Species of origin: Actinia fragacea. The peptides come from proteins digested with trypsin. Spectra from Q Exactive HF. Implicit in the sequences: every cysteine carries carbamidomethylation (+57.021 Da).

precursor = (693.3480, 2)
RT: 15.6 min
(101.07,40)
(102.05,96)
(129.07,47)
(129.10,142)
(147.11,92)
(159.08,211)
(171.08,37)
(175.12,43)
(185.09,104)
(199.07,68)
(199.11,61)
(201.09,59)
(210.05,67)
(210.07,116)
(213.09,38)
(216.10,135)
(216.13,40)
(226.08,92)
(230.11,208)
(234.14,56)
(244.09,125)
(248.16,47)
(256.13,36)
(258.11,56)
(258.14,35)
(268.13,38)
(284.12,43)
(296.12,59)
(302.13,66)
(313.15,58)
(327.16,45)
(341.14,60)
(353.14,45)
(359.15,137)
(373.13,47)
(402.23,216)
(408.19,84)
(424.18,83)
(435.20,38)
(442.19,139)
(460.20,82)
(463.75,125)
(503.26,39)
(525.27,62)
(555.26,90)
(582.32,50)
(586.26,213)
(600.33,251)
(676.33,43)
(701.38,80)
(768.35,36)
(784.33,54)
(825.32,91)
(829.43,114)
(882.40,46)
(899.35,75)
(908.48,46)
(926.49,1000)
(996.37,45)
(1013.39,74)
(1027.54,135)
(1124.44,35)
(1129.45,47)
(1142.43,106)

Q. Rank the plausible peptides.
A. TGAETPGATPTPASK
Probability correct: 99%
Competing matches: -

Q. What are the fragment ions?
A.
101.07  internal GA-CO
102.05  immonium E
129.07  internal GA
129.10  y(1)-H2O+
147.11  y(1)+
159.08  b(2)+
199.11  internal TP
201.09  internal AE
216.13  y(2)-H2O+
230.11  b(3)+
234.14  y(2)+
256.13  internal TPG
258.11  internal GAE
284.12  internal AET-H2O
302.13  internal AET
327.16  internal TPGA
341.14  b(4)-H2O+
359.15  b(4)+
402.23  y(4)+
442.19  b(5)-H2O+
460.20  b(5)+
463.75  y(10)++
525.27  internal PGATPT
582.32  y(6)-H2O+
600.33  y(6)+
701.38  y(7)+
768.35  b(9)-H2O+
829.43  y(9)+
908.48  y(10)-H2O+
926.49  y(10)+
1027.54  y(11)+